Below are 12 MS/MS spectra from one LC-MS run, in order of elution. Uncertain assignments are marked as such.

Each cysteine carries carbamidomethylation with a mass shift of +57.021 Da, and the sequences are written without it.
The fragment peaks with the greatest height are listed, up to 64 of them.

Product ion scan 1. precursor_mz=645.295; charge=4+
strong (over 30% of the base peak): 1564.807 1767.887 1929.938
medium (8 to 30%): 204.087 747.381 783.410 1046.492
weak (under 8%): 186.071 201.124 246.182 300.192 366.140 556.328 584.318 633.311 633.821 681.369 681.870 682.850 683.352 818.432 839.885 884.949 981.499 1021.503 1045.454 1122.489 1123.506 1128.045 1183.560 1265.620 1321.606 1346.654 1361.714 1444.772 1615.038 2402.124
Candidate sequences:
- SIVFHYPN[Glycan:HexNAc2Hex5]KTR (0.90)
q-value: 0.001
Species: Sordaria macrospora
Order not fixed by the main ion series: S1-I2, F4-H5, P7-R11
Fragment ions:
- 201.124: b2
- 300.192: b3
- 584.318: b5
- 747.381: b6
- 556.328: a5
- 204.087: oxonium HexNAc
- 366.140: oxonium HexHexNAc
- 681.369: Y0²⁺
- 1046.492: Y4²⁺
- 1361.714: Y0
- 1564.807: Y1
- 1767.887: Y2
- 1929.938: Y3

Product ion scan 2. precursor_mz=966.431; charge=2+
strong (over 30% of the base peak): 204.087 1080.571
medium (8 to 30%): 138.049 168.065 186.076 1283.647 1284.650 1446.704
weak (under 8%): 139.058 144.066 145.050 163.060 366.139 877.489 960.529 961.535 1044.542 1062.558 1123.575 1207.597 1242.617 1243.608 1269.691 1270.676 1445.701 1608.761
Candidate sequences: unassigned

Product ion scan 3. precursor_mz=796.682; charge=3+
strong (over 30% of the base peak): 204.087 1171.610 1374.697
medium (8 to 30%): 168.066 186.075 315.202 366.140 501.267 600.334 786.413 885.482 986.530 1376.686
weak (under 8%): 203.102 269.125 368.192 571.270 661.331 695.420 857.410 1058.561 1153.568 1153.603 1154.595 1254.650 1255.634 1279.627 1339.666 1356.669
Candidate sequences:
- N[Glycan:HexNAc2Hex5]ATVWVGEPAK (0.90)
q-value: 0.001
Species: Sordaria macrospora
Order not fixed by the main ion series: N1-A2, G7-E8, P9-K11
Fragment ions:
- 315.202: y3
- 501.267: y5
- 600.334: y6
- 786.413: y7
- 885.482: y8
- 986.530: y9
- 857.410: b8
- 269.125: b3-H2O
- 368.192: b4-H2O
- 168.066: oxonium HexNAc-2H2O
- 186.075: oxonium HexNAc-H2O
- 204.087: oxonium HexNAc
- 366.140: oxonium HexHexNAc
- 1171.610: Y0
- 1374.697: Y1

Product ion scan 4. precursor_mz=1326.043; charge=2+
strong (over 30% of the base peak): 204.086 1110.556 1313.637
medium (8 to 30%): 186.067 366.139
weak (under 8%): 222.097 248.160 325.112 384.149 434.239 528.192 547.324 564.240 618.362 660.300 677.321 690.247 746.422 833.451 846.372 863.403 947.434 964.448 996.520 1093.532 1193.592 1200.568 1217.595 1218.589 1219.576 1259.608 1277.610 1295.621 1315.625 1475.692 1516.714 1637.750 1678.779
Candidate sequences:
- N[Glycan:HexNAc2Hex7]YSQALWTK (0.90)
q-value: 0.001
Species: Sordaria macrospora
Order not fixed by the main ion series: none
Fragment ions:
- 248.160: y2
- 434.239: y3
- 547.324: y4
- 618.362: y5
- 746.422: y6
- 833.451: y7
- 996.520: y8
- 564.240: b5
- 677.321: b6
- 863.403: b7
- 964.448: b8
- 660.300: b6-NH3
- 846.372: b7-NH3
- 947.434: b8-NH3
- 204.086: oxonium HexNAc
- 366.139: oxonium HexHexNAc
- 528.192: oxonium Hex2HexNAc
- 1110.556: Y0
- 1313.637: Y1
- 1516.714: Y2
- 1678.779: Y3

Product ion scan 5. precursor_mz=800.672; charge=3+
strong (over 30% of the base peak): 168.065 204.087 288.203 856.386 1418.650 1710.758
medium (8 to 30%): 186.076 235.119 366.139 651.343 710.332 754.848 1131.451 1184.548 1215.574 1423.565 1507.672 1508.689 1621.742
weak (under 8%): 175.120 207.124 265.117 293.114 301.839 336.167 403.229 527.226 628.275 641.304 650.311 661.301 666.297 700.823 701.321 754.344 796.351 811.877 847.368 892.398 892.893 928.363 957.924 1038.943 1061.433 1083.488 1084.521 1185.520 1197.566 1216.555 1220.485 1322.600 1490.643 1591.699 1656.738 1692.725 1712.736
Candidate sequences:
- YEPHTN[Glycan:HexNAc2Hex3]DTFDLR (0.90)
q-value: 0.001
Species: Sordaria macrospora
Order not fixed by the main ion series: Y1-E2, P3-H4, N6-D7, T8-F9
Fragment ions:
- 175.120: y1
- 288.203: y2
- 403.229: y3
- 651.343: y5
- 1215.574: y10
- 293.114: b2
- 527.226: b4
- 628.275: b5
- 1220.485: b10
- 1197.566: y10-H2O
- 265.117: a2
- 168.065: oxonium HexNAc-2H2O
- 186.076: oxonium HexNAc-H2O
- 204.087: oxonium HexNAc
- 366.139: oxonium HexHexNAc
- 754.344: Y0²⁺
- 1507.672: Y0
- 1710.758: Y1
- 207.124: PH-CO internal
- 235.119: PH internal
- 336.167: PHT internal

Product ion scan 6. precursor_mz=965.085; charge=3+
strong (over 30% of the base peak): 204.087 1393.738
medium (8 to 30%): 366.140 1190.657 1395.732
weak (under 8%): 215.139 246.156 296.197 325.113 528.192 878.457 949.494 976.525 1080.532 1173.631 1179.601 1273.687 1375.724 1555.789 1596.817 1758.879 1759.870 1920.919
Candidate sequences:
- ITVMAN[Glycan:HexNAc2Hex8]TTIAR (0.90)
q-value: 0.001
Species: Sordaria macrospora
Order not fixed by the main ion series: I1-T2, V3-I9, A10-R11
Fragment ions:
- 246.156: y2
- 976.525: y9
- 215.139: b2
- 296.197: b3-H2O
- 204.087: oxonium HexNAc
- 366.140: oxonium HexHexNAc
- 528.192: oxonium Hex2HexNAc
- 1190.657: Y0
- 1393.738: Y1
- 1596.817: Y2
- 1758.879: Y3
- 1920.919: Y4
- 1759.870: Y3+i

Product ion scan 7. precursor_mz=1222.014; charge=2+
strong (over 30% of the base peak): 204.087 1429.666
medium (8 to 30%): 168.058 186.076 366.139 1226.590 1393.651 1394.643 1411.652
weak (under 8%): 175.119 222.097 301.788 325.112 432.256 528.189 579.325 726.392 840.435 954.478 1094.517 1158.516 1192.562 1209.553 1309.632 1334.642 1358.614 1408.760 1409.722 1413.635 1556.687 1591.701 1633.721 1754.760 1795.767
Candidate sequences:
- N[Glycan:HexNAc2Hex5]GTNNFFGTVR (0.90)
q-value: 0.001
Species: Sordaria macrospora
Order not fixed by the main ion series: N1-T3, G8-V10
Fragment ions:
- 175.119: y1
- 432.256: y4
- 579.325: y5
- 726.392: y6
- 840.435: y7
- 954.478: y8
- 186.076: oxonium HexNAc-H2O
- 204.087: oxonium HexNAc
- 366.139: oxonium HexHexNAc
- 528.189: oxonium Hex2HexNAc
- 1226.590: Y0
- 1429.666: Y1

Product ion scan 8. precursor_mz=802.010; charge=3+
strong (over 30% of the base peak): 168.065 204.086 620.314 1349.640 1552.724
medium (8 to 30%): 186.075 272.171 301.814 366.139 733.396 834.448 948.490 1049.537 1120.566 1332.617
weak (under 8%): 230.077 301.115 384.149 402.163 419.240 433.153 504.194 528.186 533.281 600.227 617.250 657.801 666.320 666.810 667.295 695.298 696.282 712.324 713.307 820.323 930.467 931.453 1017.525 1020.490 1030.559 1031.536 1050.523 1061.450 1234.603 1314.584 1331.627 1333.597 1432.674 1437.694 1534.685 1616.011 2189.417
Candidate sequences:
- DN[Glycan:HexNAc2Hex4]ATNTISNFPR (0.90)
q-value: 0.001
Species: Sordaria macrospora
Order not fixed by the main ion series: P11-R12
Fragment ions:
- 272.171: y2
- 419.240: y3
- 533.281: y4
- 620.314: y5
- 733.396: y6
- 834.448: y7
- 948.490: y8
- 1049.537: y9
- 1120.566: y10
- 1234.603: y11
- 230.077: b2
- 301.115: b3
- 402.163: b4
- 617.250: b6
- 930.467: y8-H2O
- 931.453: y8-NH3
- 1031.536: y9-H2O
- 384.149: b4-H2O
- 600.227: b6-NH3
- 712.324: b7-H2O
- 713.307: b7-NH3
- 1061.450: b10-NH3
- 168.065: oxonium HexNAc-2H2O
- 186.075: oxonium HexNAc-H2O
- 204.086: oxonium HexNAc
- 366.139: oxonium HexHexNAc
- 528.186: oxonium Hex2HexNAc
- 1349.640: Y0
- 1552.724: Y1

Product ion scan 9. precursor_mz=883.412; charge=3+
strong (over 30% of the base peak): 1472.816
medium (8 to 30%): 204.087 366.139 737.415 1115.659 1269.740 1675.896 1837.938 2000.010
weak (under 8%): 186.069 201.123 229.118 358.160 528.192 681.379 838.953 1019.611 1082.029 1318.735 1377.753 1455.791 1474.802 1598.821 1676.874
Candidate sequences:
- DLEPLLKN[Glycan:HexNAc2Hex6]LSK (0.90)
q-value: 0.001
Species: Sordaria macrospora
Order not fixed by the main ion series: D1-L2, P4-L6, K7-K11
Fragment ions:
- 229.118: b2
- 358.160: b3
- 681.379: b6
- 201.123: a2
- 204.087: oxonium HexNAc
- 366.139: oxonium HexHexNAc
- 528.192: oxonium Hex2HexNAc
- 1269.740: Y0
- 1472.816: Y1
- 1675.896: Y2
- 1837.938: Y3
- 2000.010: Y4

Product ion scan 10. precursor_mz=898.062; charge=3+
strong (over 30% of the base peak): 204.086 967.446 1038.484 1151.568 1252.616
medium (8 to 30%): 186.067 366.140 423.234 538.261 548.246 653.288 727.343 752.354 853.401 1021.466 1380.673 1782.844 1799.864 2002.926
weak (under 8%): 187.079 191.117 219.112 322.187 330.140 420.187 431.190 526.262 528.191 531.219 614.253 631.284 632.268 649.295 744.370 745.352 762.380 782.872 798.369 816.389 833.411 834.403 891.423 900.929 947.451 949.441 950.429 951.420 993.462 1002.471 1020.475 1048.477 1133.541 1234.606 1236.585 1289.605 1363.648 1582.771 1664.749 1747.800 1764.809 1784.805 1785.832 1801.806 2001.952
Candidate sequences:
- FASN[Glycan:HexNAc2Hex3]QTLANTVDDTFR (0.90)
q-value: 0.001
Species: Sordaria macrospora
Order not fixed by the main ion series: F1-A2, S3-N4, F15-R16
Fragment ions:
- 322.187: y2
- 423.234: y3
- 538.261: y4
- 653.288: y5
- 752.354: y6
- 853.401: y7
- 967.446: y8
- 1038.484: y9
- 1151.568: y10
- 1252.616: y11
- 1380.673: y12
- 219.112: b2
- 420.187: b4
- 548.246: b5
- 649.295: b6
- 762.380: b7
- 833.411: b8
- 947.451: b9
- 949.441: y8-H2O
- 1020.475: y9-H2O
- 1021.466: y9-NH3
- 1234.606: y11-H2O
- 1363.648: y12-NH3
- 531.219: b5-NH3
- 631.284: b6-H2O
- 632.268: b6-NH3
- 744.370: b7-H2O
- 745.352: b7-NH3
- 816.389: b8-NH3
- 191.117: a2
- 204.086: oxonium HexNAc
- 366.140: oxonium HexHexNAc
- 528.191: oxonium Hex2HexNAc
- 1799.864: Y0
- 2002.926: Y1
- 330.140: SNQ internal
- 431.190: SNQT internal

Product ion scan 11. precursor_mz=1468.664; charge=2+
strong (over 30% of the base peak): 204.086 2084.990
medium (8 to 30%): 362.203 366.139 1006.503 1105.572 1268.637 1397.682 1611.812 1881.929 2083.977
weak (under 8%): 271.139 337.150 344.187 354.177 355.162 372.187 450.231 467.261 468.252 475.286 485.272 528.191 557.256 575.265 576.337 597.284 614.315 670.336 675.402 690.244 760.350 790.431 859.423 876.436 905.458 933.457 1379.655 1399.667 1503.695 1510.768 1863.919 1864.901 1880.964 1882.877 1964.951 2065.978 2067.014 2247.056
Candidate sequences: no peptide assigned

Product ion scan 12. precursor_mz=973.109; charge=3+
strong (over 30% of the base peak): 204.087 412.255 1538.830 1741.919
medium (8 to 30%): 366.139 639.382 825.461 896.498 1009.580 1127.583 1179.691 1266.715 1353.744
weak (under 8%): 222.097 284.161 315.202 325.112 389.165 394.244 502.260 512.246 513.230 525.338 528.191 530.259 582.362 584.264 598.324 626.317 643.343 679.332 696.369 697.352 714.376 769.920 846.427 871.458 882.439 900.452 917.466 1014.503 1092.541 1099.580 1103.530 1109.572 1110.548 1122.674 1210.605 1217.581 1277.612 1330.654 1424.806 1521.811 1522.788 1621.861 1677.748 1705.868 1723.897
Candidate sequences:
- N[Glycan:HexNAc2Hex6]ASSGLLAWGGLPPAK (0.90)
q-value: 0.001
Species: Sordaria macrospora
Order not fixed by the main ion series: P14-K16
Fragment ions:
- 315.202: y3
- 412.255: y4
- 525.338: y5
- 582.362: y6
- 639.382: y7
- 825.461: y8
- 896.498: y9
- 1009.580: y10
- 1122.674: y11
- 1179.691: y12
- 1266.715: y13
- 1353.744: y14
- 1424.806: y15
- 530.259: b6
- 643.343: b7
- 714.376: b8
- 900.452: b9
- 1014.503: b11
- 1127.583: b12
- 394.244: y4-H2O
- 512.246: b6-H2O
- 513.230: b6-NH3
- 626.317: b7-NH3
- 696.369: b8-H2O
- 697.352: b8-NH3
- 882.439: b9-H2O
- 1109.572: b12-H2O
- 1110.548: b12-NH3
- 502.260: a6
- 204.087: oxonium HexNAc
- 366.139: oxonium HexHexNAc
- 528.191: oxonium Hex2HexNAc
- 769.920: Y0²⁺
- 871.458: Y1²⁺
- 1538.830: Y0
- 1741.919: Y1

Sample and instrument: Sample species: Sordaria macrospora. Sample conditions: strain: R19027 (wild type); genotype: wild type; genome: PRJNA391581; material: mycelium; time: 7 days; medium: BMM liquid medium; method: trypsin digestion, pH 8. Proteolytic enzyme: trypsin.